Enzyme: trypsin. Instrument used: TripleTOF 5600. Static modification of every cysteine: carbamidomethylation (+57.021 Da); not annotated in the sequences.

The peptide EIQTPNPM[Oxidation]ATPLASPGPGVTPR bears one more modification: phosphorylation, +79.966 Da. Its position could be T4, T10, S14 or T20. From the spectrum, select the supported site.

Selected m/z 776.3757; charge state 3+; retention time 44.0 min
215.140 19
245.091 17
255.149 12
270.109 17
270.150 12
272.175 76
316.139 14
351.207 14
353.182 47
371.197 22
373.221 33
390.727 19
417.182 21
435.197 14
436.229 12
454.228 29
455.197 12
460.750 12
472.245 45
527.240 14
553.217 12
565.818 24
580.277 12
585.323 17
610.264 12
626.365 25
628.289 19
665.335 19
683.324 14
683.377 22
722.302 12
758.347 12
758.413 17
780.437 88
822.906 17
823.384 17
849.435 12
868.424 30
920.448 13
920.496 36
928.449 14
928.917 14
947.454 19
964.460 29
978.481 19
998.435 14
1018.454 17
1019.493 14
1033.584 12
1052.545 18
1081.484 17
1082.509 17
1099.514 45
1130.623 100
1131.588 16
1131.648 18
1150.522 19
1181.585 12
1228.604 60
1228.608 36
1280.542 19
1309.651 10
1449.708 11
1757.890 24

The peptide is EIQTPNPM[Oxidation]ATPLAS[Phospho]PGPGVTPR; the site is S14. The ion evidence from y9+ at 947.454, b10+ at 1099.514 and y12+ at 1228.608 matches a modified S14 and not a modification on T10. Checked against y3+ at 373.221, y6+ at 626.365 and y8+ at 780.437: S14 fits, no fit for T20. Placement on S14 fits b4+ at 472.245, b10+ at 1099.514 and y12+ at 1228.608; placement on T4 does not.

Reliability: secure
Labelled peaks: 272.175 [y2+], 373.221 [y3+], 626.365 [y6+], 683.377 [y7+], 780.437 [y8+], 390.727 [y8++], 947.454 [y9+], 1018.454 [y10+], 1228.608 [y12+], 665.335 [y13++], 822.906 [y16++], 928.449 [y18++], 371.197 [b3+], 472.245 [b4+], 683.324 [b6+], 1099.514 [b10+], 1309.651 [b12+], 255.149 [y2-NH3+], 920.496 [y10-H3PO4+], 460.750 [y10-H3PO4++], 1033.584 [y11-H3PO4+], 1130.623 [y12-H3PO4+], 565.818 [y12-H3PO4++], 1757.890 [y18-H3PO4+], 353.182 [b3-H2O+], 454.228 [b4-H2O+], 1081.484 [b10-H2O+], 1082.509 [b10-NH3+], 1449.708 [b14-H3PO4+], 215.140 [a2+], 417.182 [internal PM[Oxidation]AT]